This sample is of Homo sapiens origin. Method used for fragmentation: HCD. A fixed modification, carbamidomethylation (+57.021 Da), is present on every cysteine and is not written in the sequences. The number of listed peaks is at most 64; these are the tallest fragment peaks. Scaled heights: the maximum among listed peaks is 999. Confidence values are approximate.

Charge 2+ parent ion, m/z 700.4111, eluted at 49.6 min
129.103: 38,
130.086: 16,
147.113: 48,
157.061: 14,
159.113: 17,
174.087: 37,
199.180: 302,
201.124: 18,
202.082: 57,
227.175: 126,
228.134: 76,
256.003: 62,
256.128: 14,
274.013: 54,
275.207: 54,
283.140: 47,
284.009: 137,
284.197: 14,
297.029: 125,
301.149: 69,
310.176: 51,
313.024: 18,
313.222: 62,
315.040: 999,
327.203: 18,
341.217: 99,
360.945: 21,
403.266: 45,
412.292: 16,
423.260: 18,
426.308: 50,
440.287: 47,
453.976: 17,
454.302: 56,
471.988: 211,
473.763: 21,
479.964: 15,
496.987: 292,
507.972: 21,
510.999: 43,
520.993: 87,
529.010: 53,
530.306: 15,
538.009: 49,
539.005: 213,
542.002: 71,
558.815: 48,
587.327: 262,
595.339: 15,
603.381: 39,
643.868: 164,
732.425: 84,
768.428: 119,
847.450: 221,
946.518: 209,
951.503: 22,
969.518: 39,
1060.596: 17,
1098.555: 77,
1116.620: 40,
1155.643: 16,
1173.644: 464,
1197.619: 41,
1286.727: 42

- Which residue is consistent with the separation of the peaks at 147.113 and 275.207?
  gap=128.094; residue=lysine (K); residue mass=128.095

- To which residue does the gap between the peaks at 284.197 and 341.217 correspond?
  The match is glycine (G): gap 57.020, residue mass 57.021.

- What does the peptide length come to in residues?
  The peptide has 13 residues.

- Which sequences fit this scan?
  ILGGLVDESIQKK [confident, 99%]

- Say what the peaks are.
  y1-H2O: 129.103
y1-NH3: 130.086
y1: 147.113
a2: 199.180
internal-SI: 201.124
b2: 227.175
internal-LGG: 228.134
y2: 275.207
b3: 284.197
a4: 313.222
internal-GGLV: 327.203
b4: 341.217
y3: 403.266
a5: 426.308
b5: 454.302
y8^2: 473.763
y9^2: 530.306
y10^2: 558.815
y11^2: 587.327
y5: 603.381
y12^2: 643.868
y6: 732.425
y7: 847.450
y8: 946.518
y10: 1116.620
y11-H2O: 1155.643
y11: 1173.644
y12: 1286.727

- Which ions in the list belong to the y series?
  y1, y2, y3, y5, y6, y7, y8, y9, y10, y11 and y12.

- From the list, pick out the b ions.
  b2, b3, b4 and b5.

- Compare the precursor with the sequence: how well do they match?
  The expected m/z is 700.4114, making the error -0.4 ppm.